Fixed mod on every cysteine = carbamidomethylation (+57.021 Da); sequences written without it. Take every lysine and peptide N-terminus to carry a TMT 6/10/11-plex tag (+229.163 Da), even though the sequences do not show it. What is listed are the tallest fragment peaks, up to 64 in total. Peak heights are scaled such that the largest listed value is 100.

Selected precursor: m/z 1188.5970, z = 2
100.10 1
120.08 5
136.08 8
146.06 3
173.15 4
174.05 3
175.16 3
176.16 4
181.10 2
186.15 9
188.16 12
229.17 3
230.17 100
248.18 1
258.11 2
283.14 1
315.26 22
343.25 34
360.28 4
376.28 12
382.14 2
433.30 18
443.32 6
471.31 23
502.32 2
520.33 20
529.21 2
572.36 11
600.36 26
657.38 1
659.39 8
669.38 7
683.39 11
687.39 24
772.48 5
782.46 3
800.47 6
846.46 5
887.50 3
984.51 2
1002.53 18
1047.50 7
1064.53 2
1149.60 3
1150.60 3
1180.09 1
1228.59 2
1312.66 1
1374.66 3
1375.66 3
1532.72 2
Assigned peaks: immonium F = 120.08, immonium Y = 136.08, cleaved tag = 230.17, int QE = 258.11, a1 = 315.26, b1 = 343.25, y1 = 376.28, int YW(diox) = 382.14, y2 = 433.30, a2 = 443.32, b2 = 471.31, y3-H2O = 502.32, y3 = 520.33, int FYW(diox) = 529.21, a3 = 572.36, b3 = 600.36, a4 = 659.39, b4-H2O = 669.38, y4 = 683.39, b4 = 687.39, a5 = 772.48, b5-H2O = 782.46, b5 = 800.47, y5 = 846.46, b6 = 887.50, b7-H2O = 984.51, b7 = 1002.53, y6-NH3 = 1047.50, y6 = 1064.53, b8 = 1149.60, b8 iso1 = 1150.60, p-NH3(2+) = 1180.09, b9 = 1312.66, y8 = 1374.66, y8 iso1 = 1375.66
Best candidate: LQESISDFYW(diox)YYSGK (90%)
Modifications: dioxidation on W10
Elemental formula: C106[13C]8H160N20[15N]2O33
Theoretical neutral mass: 2375.1727 Da
Precursor mass error: +2.8 ppm
Explained intensity: 88%
Residues whose order the peaks leave open: none

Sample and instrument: This one is from Mus musculus. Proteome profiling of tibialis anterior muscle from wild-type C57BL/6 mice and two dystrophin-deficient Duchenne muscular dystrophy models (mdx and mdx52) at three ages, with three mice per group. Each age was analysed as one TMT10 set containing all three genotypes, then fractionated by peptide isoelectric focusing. Recorded for this sample: strain: C57BL/6 background; material: tibialis anterior muscle; health: mixed: healthy and Duchenne muscular dystrophy models; time: 80 weeks of age; multiplexed genotypes: wild type, mdx, mdx52 (3 mice each); fraction: IEF fraction 38. Digestion was done with trypsin. MS/MS on Q Exactive, fragmentation by HCD.